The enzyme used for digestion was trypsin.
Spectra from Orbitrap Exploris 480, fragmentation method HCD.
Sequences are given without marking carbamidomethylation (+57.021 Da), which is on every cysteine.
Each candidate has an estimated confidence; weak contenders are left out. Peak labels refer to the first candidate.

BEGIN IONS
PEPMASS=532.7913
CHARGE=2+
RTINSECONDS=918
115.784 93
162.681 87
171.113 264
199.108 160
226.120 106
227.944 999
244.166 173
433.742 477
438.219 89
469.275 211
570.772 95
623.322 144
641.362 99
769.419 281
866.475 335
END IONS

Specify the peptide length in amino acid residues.
It has 11 residues.

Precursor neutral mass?
Evaluating 2 × (m/z − 1.00728) gives 1063.568 Da.

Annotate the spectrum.
* 171.11 = a(2)
* 199.11 = b(2)
* 226.12 = int PQ
* 244.17 = y(2)
* 433.74 = y(9) 2+
* 469.28 = y(4)
* 641.36 = y(6)
* 769.42 = y(8)
* 866.48 = y(9)

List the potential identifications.
1. PTPGAATPQPK (99%)

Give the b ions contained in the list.
b2.

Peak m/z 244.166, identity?
The ion y(2) accounts for m/z 244.166: the last 2 residues (PK), charge 1+.